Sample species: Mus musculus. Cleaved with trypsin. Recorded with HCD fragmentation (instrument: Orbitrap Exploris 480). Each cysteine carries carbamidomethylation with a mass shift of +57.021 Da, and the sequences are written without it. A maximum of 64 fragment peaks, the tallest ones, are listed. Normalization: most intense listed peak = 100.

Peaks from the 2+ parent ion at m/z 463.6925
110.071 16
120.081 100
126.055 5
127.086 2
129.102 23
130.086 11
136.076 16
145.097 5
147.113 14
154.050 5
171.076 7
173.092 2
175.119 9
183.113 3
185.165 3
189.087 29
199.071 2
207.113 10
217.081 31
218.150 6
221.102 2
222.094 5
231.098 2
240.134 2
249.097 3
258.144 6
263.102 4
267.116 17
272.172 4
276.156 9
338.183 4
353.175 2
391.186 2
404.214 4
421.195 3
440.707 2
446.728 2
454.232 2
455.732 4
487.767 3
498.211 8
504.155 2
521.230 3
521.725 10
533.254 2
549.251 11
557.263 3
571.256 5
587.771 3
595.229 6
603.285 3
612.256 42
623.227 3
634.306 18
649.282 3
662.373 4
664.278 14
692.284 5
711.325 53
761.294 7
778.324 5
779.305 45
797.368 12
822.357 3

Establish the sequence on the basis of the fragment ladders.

The precursor, m/z 463.6925 with charge state 2+, has neutral mass 925.370 Da.

y series, read from the C-terminus, beginning at water plus a proton (19.018):
y1 147.113: +128.095 = K
y2 276.156: +129.043 = E
y3 391.186: +115.030 = D
y5 549.251: +158.065 = a gap consistent with A + S, or G + T
y6 664.278: +115.027 = D
y7 779.305: +115.027 = possibly D
Going from the last y ion to the whole peptide (MH+): 147.07 = F

From these steps alone: F[115.027 Da]D[158.065 Da]DEK.

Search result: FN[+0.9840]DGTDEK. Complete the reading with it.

115.027 = N[+0.9840] (calculated 115.027)
158.065 = GT (calculated 158.069)
The whole peptide comes to 925.367 Da, against 925.370 measured.

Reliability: 99%
Matched peaks: 120.081 -> imm F; 129.102 -> y1-H2O; 130.086 -> y1-NH3; 147.113 -> y1; 258.144 -> y2-H2O; 263.102 -> b2; 276.156 -> y2; 391.186 -> y3; 549.251 -> y5; 664.278 -> y6; 761.294 -> y7-H2O; 779.305 -> y7